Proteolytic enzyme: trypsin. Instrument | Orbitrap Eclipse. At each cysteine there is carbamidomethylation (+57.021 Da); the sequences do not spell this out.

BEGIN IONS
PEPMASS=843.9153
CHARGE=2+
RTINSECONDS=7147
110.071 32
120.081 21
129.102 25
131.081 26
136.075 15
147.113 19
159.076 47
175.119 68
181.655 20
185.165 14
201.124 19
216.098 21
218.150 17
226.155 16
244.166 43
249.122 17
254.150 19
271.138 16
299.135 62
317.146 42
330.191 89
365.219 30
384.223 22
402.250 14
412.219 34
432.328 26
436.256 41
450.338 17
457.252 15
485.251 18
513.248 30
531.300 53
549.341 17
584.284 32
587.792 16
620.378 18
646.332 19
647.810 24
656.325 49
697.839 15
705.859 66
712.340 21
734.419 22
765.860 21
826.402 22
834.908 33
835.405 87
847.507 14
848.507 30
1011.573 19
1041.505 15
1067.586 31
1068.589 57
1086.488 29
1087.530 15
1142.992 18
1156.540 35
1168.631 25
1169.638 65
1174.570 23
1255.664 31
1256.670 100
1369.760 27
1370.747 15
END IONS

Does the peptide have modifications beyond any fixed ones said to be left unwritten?
Nope.

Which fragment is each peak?
175.12: y(1); 402.25: y(3); 531.30: y(4); 646.33: y(5); 1174.57: y(10); 587.79: y(10) 2+; 656.33: y(11) 2+; 705.86: y(12) 2+; 513.25: b(4); 584.28: b(5); 712.34: b(6); 1041.51: b(9); 1156.54: b(10); 647.81: y(11)-NH3 2+; 249.12: a(2); 485.25: a(4); 834.91: parent-H2O 2+; 835.41: parent-NH3 2+; 110.07: imm H; 120.08: imm F

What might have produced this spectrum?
{"FEVHAQTVEDEARR": "99%"}
Another precursor seems to contribute: SAGTLSTGYLNALAFAK (2+, m/z 842.95): 147.11: y(1); 159.08: b(2); 216.10: b(3); 218.15: y(2); 317.15: b(4); 365.22: y(3); 436.26: y(4); 549.34: y(5); 620.38: y(6); 734.42: y(7); 847.51: y(8); 1067.59: y(10); 1168.63: y(11); 1255.66: y(12)